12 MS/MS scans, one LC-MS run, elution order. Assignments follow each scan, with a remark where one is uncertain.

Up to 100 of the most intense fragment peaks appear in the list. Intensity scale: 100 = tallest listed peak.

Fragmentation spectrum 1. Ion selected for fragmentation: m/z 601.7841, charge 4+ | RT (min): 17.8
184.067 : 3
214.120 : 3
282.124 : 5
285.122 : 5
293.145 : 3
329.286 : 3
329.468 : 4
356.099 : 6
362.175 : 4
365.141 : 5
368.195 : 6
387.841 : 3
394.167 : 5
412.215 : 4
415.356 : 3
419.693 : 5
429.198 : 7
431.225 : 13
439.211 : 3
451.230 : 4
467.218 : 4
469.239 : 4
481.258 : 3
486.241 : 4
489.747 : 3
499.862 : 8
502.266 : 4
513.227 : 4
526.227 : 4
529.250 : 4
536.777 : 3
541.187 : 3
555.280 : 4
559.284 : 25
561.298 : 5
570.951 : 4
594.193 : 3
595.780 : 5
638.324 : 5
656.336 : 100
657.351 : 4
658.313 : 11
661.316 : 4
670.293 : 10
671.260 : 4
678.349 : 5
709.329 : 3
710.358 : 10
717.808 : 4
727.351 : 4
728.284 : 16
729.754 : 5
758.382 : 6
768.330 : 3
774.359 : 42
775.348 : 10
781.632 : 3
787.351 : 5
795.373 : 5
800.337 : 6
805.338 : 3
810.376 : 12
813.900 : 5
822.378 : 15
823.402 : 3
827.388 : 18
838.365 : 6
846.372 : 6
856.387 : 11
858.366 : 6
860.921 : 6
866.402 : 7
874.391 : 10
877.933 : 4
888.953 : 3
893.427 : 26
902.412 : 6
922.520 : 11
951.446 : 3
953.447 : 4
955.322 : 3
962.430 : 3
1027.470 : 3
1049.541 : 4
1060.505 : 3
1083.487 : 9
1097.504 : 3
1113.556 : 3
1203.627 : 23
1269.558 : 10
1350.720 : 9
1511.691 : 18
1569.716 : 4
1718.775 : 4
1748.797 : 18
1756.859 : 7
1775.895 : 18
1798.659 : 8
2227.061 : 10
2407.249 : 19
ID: GPSGPQGPSGAP[Oxidation]GP[Oxidation]KGNSGEPGAP[Oxidation]GNK
Estimated confidence: 0.25
Runners-up: another sequence or form (0.75)
Precursor neutral mass: 2403.107 Da
Peak identities: 214.12 is a3, 285.12 is int. P[Oxidation]GN, 431.23 is y4, 469.24 is int. P[Oxidation]GP[Oxidation]KG, 502.27 is y5, 559.28 is y6, 656.34 is y7, 805.34 is b10-NH3, 810.38 is b19 2+, 822.38 is b10, 893.43 is b11, 1083.49 is y12-NH3, 1511.69 is y16, 1748.80 is b20

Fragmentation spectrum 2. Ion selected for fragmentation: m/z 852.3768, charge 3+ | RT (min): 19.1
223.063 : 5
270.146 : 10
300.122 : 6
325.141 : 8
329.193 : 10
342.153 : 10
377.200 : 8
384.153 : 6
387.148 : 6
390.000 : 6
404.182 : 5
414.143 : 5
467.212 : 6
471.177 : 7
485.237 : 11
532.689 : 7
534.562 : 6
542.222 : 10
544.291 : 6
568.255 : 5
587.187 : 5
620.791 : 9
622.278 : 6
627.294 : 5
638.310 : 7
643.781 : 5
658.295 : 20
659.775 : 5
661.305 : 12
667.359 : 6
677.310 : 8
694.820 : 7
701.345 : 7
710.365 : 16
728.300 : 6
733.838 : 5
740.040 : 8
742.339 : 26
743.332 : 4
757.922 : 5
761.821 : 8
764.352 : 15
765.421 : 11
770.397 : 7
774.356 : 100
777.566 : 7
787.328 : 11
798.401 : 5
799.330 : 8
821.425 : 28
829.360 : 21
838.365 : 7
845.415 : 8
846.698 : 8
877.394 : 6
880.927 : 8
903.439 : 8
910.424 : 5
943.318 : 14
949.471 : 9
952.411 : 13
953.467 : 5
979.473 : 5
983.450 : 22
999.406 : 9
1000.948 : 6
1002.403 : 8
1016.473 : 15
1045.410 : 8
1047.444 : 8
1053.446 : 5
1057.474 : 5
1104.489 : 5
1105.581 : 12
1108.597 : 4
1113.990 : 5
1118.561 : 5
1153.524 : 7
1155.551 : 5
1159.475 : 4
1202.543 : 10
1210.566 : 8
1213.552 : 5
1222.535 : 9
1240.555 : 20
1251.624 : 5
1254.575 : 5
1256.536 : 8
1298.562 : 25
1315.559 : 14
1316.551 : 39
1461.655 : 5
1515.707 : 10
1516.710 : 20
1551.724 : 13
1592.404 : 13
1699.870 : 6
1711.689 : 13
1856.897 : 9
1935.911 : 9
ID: GDTGPAGP[Oxidation]KGEP[Oxidation]GSP[Oxidation]GENGAP[Oxidation]GQM[Oxidation]GPR
Estimated confidence: 0.20
Runners-up: GDTGP[Oxidation]AGPKGEP[Oxidation]GSP[Oxidation]GENGAP[Oxidation]GQM[Oxidation]GPR (0.15); another sequence or form (0.65)
Precursor neutral mass: 2554.109 Da
Peak identities, taking the likeliest candidate: 300.12 is int. GEP[Oxidation], 329.19 is y3, 542.22 is int. P[Oxidation]GENGA, 568.26 is b13-H2O 2+, 620.79 is b14 2+, 658.30 is y13 2+, 661.31 is y6, 677.31 is b15 2+, 710.37 is y7-CH4SO, 761.82 is b17-NH3 2+, 774.36 is y7, 845.42 is y8, 846.70 is parent-NH3 3+, 983.45 is b11, 1016.47 is y10, 1104.49 is y23-NH3 2+, 1113.99 is b24 2+, 1153.52 is b13, 1202.54 is y12, 1222.54 is b14-H2O, 1240.56 is b14, 1298.56 is y13-NH3, 1315.56 is y13

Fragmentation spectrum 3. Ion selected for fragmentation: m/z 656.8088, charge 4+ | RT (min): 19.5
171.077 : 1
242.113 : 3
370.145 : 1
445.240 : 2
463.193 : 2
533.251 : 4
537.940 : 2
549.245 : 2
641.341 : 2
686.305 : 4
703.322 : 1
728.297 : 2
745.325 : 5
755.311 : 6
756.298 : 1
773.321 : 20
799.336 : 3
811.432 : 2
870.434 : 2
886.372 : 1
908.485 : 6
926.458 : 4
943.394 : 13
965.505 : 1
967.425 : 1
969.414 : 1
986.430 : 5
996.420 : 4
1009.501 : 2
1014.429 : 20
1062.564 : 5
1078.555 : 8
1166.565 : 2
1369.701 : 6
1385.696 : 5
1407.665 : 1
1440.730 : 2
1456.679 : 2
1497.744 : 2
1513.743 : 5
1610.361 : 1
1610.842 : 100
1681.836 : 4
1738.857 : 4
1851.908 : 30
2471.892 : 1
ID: GDRGENGSP[Oxidation]GAP[Oxidation]GAP[Oxidation]GHPGPP[Oxidation]GPVGPSGK
Estimated confidence: 0.20
Runners-up: GDRGENGSP[Oxidation]GAP[Oxidation]GAPGHP[Oxidation]GPP[Oxidation]GPVGPSGK (0.15); another sequence or form (0.65)
Precursor neutral mass: 2623.206 Da
Peak identities, taking the likeliest candidate: 171.08 is int. P[Oxidation]G, 242.11 is int. P[Oxidation]GA, 445.24 is y5, 463.19 is b10-H2O 2+, 549.25 is int. P[Oxidation]GAP[Oxidation]GH, 745.33 is a8, 755.31 is b8-H2O, 756.30 is b8-NH3, 773.32 is b8, 811.43 is y9, 886.37 is b9, 908.49 is y10, 926.46 is y21 2+, 943.39 is b10, 965.51 is y11, 986.43 is a11, 996.42 is b11-H2O, 1014.43 is b11, 1062.56 is y12, 1369.70 is y15, 1440.73 is y16, 1497.74 is y17, 1681.84 is y19, 1738.86 is y20, 1851.91 is y21

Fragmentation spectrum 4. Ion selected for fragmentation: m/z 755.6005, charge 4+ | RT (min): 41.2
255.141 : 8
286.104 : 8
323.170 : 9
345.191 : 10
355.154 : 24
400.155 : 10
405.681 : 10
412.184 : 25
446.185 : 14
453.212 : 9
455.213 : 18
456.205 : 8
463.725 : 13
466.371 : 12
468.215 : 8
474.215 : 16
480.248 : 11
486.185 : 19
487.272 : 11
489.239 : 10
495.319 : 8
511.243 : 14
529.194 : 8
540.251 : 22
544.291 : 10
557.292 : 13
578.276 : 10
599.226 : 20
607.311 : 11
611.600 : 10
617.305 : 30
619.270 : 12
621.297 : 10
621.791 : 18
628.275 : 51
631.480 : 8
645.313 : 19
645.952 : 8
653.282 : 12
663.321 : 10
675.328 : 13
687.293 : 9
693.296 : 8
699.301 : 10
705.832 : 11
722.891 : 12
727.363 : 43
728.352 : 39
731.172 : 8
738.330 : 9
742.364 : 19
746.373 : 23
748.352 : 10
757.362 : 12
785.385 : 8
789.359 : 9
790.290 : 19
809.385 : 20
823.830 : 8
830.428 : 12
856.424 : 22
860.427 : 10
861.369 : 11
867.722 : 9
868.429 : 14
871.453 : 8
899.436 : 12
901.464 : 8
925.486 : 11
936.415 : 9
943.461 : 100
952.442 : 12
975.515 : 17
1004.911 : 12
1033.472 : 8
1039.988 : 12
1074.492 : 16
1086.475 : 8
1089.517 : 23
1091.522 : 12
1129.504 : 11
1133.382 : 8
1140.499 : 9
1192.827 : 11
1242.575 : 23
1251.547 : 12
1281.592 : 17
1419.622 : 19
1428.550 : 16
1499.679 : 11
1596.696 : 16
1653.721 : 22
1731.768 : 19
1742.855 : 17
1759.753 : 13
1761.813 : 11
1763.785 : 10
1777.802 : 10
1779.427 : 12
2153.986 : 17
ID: GP[Oxidation]P[Oxidation]GAVGAP[Oxidation]GPQGFQGPAGEP[Oxidation]GEP[Oxidation]GQTGPAGSR
Estimated confidence: 0.35
Runners-up: another sequence or form (0.65)
Precursor neutral mass: 3018.373 Da
Peak identities: 323.17 is y7 2+, 412.18 is b5, 453.21 is int. P[Oxidation]GPQG, 463.73 is y10-NH3 2+, 487.27 is y5, 511.24 is b6, 544.29 is y6, 621.30 is b8-H2O, 621.79 is y13 2+, 809.39 is b10, 830.43 is y9, 943.46 is y10, 1074.49 is b13-NH3, 1091.52 is b13, 1129.50 is y12, 1242.58 is y13, 1499.68 is y16, 1596.70 is y17, 1653.72 is y18, 1763.79 is y19-H2O, 1777.80 is b20

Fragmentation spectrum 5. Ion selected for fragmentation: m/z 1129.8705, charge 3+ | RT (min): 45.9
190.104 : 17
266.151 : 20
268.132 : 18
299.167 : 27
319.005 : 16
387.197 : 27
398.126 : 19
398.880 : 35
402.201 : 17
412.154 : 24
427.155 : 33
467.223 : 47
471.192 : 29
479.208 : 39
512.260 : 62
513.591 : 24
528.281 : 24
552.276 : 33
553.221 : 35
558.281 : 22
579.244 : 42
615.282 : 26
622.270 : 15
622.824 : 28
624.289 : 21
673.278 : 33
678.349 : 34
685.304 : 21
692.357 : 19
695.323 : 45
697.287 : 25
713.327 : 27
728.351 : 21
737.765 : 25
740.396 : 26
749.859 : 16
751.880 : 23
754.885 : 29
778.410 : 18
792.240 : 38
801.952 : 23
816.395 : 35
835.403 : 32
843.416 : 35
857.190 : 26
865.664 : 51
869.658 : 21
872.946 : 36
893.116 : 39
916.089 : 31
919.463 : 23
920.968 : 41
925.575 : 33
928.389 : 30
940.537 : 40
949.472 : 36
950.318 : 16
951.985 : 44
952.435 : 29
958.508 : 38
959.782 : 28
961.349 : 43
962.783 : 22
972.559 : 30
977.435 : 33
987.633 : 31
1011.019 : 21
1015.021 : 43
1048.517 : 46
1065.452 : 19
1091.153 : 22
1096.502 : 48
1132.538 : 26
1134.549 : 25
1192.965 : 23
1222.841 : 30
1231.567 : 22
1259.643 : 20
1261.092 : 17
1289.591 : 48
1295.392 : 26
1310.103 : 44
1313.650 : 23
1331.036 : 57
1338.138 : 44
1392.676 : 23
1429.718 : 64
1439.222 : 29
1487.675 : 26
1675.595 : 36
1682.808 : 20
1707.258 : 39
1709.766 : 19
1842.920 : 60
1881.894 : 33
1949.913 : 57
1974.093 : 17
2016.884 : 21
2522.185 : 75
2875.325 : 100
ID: GNDGAVGAAGPP[Oxidation]GPTGPTGPP[Oxidation]GFP[Oxidation]GAAGAKGEAGP[Oxidation]QGAR
Estimated confidence: 0.25
Runners-up: GNDGAVGAAGPP[Oxidation]GPTGPTGP[Oxidation]P[Oxidation]GFP[Oxidation]GAAGAKGEAGPQGAR (0.05); another sequence or form (0.70)
Precursor neutral mass: 3386.590 Da
Peak identities, taking the likeliest candidate: 398.13 is b5-NH3, 624.29 is b8-H2O, 695.32 is b9-H2O, 713.33 is b9, 920.97 is y20 2+, 949.47 is y21 2+, 1048.52 is y23 2+, 1261.09 is y28 2+, 1313.65 is y15, 1338.14 is y30 2+

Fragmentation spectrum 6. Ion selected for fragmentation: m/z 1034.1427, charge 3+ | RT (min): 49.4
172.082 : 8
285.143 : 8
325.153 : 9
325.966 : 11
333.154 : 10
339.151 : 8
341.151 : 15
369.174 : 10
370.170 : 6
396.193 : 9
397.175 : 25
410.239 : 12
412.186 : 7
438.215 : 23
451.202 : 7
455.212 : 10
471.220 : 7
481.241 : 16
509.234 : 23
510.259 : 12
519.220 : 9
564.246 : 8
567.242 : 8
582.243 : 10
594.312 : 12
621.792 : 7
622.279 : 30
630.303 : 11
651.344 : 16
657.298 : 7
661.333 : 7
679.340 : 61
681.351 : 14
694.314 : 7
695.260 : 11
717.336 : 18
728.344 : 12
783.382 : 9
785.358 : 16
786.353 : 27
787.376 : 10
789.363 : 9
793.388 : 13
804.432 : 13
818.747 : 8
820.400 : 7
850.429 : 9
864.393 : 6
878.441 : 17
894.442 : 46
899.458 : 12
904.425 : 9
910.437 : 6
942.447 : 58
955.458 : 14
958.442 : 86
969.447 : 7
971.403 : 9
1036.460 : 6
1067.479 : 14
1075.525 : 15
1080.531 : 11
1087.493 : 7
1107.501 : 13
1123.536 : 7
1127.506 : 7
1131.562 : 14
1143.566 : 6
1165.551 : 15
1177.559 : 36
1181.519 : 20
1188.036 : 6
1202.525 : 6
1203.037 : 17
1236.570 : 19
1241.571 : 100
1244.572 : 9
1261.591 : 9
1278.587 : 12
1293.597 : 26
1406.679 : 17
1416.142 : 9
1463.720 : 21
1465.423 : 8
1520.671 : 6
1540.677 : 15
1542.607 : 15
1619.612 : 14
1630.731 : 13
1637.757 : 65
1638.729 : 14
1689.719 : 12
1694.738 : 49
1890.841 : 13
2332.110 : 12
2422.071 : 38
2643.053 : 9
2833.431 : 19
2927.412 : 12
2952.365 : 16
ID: GLP[Oxidation]GPP[Oxidation]GAP[Oxidation]GPQGFQGPP[Oxidation]GEPGEP[Oxidation]GASGPM[Oxidation]GPR
Estimated confidence: 0.30
Runners-up: another sequence or form (0.70)
Precursor neutral mass: 3099.406 Da
Peak identities: 325.15 is int. GPP[Oxidation]G, 333.15 is int. QGF, 397.18 is int. PP[Oxidation]GE, 412.19 is int. P[Oxidation]GAP[Oxidation]G, 471.22 is y10-NH3 2+, 509.23 is int. P[Oxidation]GPP[Oxidation]GA, 564.25 is y12-NH3 2+, 630.30 is y6, 651.34 is a8, 661.33 is b8-H2O, 679.34 is b8, 717.34 is y7, 894.44 is y10-CH4SO, 958.44 is y10, 1087.49 is y11, 1131.56 is b13, 1177.56 is y13-CH4SO, 1202.53 is y25-H2O 2+, 1203.04 is y25-NH3 2+, 1241.57 is y13, 1261.59 is b14-NH3, 1278.59 is b14, 1406.68 is b15, 1463.72 is b16, 1540.68 is y16, 1694.74 is y18, 2422.07 is y25

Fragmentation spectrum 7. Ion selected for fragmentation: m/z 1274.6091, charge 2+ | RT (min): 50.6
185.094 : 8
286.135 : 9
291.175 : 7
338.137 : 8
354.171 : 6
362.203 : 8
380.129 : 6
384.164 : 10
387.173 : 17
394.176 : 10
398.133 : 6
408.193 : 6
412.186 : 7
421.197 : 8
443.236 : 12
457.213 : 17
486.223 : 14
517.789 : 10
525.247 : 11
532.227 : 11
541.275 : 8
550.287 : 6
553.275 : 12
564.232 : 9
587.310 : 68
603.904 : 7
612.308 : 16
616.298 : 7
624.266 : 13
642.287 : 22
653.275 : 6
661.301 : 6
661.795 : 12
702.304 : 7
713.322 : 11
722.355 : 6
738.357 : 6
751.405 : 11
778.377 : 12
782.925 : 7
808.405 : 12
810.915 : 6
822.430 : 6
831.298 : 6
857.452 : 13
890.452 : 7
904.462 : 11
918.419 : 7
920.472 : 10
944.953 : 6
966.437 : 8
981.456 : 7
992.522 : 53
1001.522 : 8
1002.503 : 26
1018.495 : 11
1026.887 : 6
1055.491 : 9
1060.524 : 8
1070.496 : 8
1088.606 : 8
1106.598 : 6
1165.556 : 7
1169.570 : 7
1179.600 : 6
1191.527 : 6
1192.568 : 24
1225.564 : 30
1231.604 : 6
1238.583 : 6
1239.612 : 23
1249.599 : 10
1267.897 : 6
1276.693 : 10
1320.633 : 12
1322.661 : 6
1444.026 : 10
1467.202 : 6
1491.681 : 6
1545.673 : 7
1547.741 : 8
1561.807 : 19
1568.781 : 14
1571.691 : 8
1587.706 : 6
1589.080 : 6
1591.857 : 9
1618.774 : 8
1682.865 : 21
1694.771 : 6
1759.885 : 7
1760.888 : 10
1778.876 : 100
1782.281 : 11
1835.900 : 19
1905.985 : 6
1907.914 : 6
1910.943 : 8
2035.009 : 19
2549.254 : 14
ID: GNDGAVGAAGPP[Oxidation]GPTGPTGPP[Oxidation]GFP[Oxidation]GAAGAK
Estimated confidence: 0.35
Runners-up: another sequence or form (0.65)
Precursor neutral mass: 2547.204 Da
Peak identities: 398.13 is b5-NH3, 587.31 is y7, 624.27 is b8-H2O, 642.29 is b8, 713.32 is b9, 904.46 is y10, 944.95 is y22-H2O 2+, 1001.52 is y11, 1239.61 is y14-NH3, 1568.78 is y18, 1760.89 is y20-H2O, 1778.88 is y20, 1835.90 is y21, 2035.01 is y24

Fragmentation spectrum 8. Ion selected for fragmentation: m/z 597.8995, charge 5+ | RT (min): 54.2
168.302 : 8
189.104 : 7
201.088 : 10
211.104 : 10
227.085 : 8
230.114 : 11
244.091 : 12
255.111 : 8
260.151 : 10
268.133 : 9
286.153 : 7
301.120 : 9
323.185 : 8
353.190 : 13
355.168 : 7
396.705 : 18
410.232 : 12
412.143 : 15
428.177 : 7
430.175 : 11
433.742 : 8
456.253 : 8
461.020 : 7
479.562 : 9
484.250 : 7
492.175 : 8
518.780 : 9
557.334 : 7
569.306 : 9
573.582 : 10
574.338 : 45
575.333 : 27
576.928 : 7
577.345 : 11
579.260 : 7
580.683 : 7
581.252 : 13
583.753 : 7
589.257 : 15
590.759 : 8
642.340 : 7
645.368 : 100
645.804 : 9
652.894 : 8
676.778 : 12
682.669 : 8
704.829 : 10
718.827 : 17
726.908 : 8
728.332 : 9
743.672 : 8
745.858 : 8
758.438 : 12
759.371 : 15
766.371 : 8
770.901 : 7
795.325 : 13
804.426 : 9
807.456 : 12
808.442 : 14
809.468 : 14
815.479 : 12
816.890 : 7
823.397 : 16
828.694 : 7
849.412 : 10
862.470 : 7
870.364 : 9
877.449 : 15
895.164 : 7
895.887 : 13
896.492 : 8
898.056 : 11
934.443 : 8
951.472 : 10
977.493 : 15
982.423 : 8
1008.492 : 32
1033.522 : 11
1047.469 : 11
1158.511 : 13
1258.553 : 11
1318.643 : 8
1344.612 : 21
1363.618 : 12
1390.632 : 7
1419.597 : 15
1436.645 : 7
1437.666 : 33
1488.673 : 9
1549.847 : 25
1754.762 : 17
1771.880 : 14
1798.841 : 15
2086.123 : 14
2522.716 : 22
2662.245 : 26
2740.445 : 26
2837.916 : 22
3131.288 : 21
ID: GDAGQP[Oxidation]GEKGPP[Oxidation]GAQGPP[Oxidation]GSP[Oxidation]GPLGIAGLTGAR
Estimated confidence: 0.30
Runners-up: another sequence or form (0.70)
Precursor neutral mass: 2984.461 Da
Peak identities: 230.11 is int. TGA, 244.09 is b3, 286.15 is y3-NH3, 301.12 is b4, 323.19 is y7 2+, 412.14 is b5-NH3, 428.18 is int. QP[Oxidation]GE, 574.34 is y6, 590.76 is b13 2+, 645.37 is y7, 718.83 is b16 2+, 726.91 is y16 2+, 758.44 is y8, 815.48 is y9, 895.89 is b20 2+, 1419.60 is b16-NH3, 1436.65 is b16, 1549.85 is y17

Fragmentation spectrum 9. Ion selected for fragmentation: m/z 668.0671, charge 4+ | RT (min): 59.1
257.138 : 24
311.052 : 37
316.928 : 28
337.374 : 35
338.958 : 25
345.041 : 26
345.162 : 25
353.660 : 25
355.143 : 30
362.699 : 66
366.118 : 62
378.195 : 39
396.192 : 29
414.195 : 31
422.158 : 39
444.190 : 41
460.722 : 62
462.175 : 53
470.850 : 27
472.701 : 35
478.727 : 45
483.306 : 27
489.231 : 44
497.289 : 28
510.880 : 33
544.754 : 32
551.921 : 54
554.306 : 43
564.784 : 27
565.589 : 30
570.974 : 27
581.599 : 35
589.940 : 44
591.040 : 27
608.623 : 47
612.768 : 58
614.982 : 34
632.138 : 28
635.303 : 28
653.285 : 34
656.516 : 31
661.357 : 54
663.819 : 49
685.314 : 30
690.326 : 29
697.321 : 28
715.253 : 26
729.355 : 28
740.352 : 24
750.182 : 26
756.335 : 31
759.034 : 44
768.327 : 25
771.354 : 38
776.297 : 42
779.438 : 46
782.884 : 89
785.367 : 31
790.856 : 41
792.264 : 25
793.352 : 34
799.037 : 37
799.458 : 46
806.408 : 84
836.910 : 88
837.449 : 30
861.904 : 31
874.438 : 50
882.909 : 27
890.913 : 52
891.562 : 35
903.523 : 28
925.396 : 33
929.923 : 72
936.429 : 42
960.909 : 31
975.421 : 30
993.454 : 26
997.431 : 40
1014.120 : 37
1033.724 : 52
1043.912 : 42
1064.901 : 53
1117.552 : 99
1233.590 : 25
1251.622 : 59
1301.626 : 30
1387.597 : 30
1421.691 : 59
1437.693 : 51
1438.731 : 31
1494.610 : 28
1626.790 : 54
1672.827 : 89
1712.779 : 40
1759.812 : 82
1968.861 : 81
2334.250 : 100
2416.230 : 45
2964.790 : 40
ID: unknown
Precursor neutral mass: 2668.239 Da

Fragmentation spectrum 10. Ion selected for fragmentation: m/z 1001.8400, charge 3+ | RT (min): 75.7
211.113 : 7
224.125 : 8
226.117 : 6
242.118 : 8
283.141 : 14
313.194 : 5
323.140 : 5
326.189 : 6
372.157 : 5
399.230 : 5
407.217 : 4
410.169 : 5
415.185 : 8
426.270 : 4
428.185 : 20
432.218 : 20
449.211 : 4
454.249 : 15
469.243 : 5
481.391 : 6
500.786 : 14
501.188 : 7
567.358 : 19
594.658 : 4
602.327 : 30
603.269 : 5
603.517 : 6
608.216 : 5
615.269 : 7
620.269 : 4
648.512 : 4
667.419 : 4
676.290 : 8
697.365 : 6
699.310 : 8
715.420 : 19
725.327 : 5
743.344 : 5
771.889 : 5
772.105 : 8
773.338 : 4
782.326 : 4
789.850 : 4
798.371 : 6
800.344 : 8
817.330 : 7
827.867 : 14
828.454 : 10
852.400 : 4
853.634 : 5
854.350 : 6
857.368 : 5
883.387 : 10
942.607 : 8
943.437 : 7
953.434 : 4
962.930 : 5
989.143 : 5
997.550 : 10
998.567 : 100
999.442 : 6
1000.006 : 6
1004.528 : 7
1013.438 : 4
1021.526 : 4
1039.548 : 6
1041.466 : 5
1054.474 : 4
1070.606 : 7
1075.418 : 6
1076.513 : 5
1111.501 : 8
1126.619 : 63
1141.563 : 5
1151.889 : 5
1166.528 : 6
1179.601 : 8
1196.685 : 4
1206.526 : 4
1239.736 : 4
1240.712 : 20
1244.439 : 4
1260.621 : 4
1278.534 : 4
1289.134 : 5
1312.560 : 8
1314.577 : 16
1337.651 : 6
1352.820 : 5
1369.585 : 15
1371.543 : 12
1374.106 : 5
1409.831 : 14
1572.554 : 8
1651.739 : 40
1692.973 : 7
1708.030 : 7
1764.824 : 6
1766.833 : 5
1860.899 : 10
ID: GPSGEP[Oxidation]GTTGP[Oxidation]P[Oxidation]GTAGPQGLLGAP[Oxidation]GILGLP[Oxidation]GSR
Estimated confidence: 0.35
Runners-up: another sequence or form (0.65)
Precursor neutral mass: 3002.498 Da
Peak identities: 242.12 is b3, 283.14 is int. GPQ, 410.17 is b5-H2O, 428.19 is b5, 432.22 is y4, 602.33 is y6, 715.42 is y7, 782.33 is b9-H2O, 800.34 is b9, 857.37 is b10, 998.57 is y10, 1126.62 is y12, 1312.56 is b15, 1369.59 is b16, 1409.83 is y15, 1651.74 is b19, 1764.82 is b20

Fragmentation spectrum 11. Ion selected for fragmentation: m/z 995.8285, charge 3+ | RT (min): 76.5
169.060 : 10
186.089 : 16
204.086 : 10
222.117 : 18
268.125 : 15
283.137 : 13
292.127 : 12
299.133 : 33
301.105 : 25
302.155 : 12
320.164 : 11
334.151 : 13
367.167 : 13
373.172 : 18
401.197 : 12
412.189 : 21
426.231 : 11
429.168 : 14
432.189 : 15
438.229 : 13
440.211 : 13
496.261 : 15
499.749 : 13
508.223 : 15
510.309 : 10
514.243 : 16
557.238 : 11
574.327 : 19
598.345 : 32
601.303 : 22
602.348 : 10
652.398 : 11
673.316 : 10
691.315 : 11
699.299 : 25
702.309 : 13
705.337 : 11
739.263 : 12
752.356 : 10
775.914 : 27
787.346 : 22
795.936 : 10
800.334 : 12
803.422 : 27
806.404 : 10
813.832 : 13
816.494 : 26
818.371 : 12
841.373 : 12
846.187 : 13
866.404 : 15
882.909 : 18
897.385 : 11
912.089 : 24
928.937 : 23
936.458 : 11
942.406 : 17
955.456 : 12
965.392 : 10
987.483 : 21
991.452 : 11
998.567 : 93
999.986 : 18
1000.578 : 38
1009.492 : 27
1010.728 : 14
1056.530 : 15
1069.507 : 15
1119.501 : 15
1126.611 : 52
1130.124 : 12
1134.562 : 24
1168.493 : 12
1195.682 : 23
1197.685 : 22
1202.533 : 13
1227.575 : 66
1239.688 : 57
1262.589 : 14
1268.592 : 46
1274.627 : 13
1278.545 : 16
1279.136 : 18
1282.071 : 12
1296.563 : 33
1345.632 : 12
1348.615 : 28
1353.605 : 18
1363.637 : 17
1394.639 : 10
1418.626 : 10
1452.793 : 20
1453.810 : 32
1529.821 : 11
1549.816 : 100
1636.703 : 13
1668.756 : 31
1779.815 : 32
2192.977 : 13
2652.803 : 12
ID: unidentified
Precursor neutral mass: 2984.464 Da

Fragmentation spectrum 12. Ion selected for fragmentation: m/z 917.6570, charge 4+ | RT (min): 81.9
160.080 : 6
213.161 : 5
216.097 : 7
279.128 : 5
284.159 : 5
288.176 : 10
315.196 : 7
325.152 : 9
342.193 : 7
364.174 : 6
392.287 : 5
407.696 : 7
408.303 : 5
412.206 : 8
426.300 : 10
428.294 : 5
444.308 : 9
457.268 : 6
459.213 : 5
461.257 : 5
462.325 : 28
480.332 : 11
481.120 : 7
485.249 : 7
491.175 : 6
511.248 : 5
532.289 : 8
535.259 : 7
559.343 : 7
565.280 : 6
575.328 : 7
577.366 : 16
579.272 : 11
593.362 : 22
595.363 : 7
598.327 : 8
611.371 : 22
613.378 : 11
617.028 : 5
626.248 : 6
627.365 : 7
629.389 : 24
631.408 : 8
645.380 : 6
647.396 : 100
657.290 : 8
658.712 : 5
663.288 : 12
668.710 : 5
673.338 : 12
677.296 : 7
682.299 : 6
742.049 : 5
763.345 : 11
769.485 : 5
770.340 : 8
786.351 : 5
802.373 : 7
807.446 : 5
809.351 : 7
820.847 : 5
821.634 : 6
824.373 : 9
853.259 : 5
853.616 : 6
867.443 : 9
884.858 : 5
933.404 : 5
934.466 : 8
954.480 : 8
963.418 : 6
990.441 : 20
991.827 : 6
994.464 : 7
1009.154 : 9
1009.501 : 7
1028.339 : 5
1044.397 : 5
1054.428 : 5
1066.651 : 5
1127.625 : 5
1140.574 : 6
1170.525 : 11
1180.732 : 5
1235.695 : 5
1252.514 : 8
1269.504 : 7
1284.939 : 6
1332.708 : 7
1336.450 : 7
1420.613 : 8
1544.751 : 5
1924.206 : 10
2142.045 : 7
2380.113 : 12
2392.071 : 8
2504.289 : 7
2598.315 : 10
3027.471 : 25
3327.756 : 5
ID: not identified
Precursor neutral mass: 3666.599 Da

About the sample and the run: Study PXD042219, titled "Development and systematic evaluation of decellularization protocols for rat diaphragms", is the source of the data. The sample derives from Rattus norvegicus. Cleaved with trypsin. Mass spectrometer: impact II.